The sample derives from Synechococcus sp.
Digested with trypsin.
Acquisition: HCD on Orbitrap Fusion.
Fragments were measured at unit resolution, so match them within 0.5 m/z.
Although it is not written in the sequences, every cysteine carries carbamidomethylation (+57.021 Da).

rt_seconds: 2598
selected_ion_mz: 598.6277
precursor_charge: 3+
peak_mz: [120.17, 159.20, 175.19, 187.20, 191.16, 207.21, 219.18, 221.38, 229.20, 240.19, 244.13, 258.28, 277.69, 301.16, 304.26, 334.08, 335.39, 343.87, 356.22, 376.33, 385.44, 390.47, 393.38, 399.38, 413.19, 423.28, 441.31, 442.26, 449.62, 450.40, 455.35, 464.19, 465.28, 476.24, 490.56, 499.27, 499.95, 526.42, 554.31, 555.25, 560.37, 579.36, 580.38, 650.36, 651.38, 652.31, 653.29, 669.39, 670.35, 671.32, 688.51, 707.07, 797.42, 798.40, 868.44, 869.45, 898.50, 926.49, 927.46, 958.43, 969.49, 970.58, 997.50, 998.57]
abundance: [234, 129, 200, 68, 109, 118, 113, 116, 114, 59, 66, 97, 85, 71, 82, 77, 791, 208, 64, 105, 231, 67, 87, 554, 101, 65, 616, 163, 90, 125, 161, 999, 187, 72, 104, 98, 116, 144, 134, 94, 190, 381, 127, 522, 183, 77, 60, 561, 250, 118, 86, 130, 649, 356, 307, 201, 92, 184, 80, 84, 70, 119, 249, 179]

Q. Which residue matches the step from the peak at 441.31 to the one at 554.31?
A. Spacing 113.00 -> leucine or isoleucine (L/I), residue mass 113.08.

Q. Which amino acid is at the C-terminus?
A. That is arginine (R).

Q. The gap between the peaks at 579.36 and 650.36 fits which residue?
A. The spacing of 71.00 matches alanine (A), whose residue mass is 71.04.

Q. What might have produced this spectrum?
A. {"RFHLDQEAFADAFAR": "99%"}

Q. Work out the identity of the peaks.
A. [(175.19, "y1"), (393.38, "y3"), (579.36, "y5"), (650.36, "y6"), (868.44, "y8"), (304.26, "b2"), (441.31, "b3"), (221.38, "b3++"), (554.31, "b4"), (277.69, "b4++"), (669.39, "b5"), (335.39, "b5++"), (926.49, "b7"), (229.20, "y2-NH3"), (423.28, "b3-H2O"), (413.19, "a3"), (969.49, "a8"), (399.38, "y7++ or b6++"), (464.19, "y4 or b7++"), (499.27, "y9++ or b8++"), (797.42, "y7 or b6"), (997.50, "y9 or b8"), (120.17, "immonium F"), (442.26, "b3 iso1"), (580.38, "y5 iso1"), (670.35, "b5 iso1"), (869.45, "y8 iso1"), (927.46, "b7 iso1")]

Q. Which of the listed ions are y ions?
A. y1, y3, y5, y6 and y8.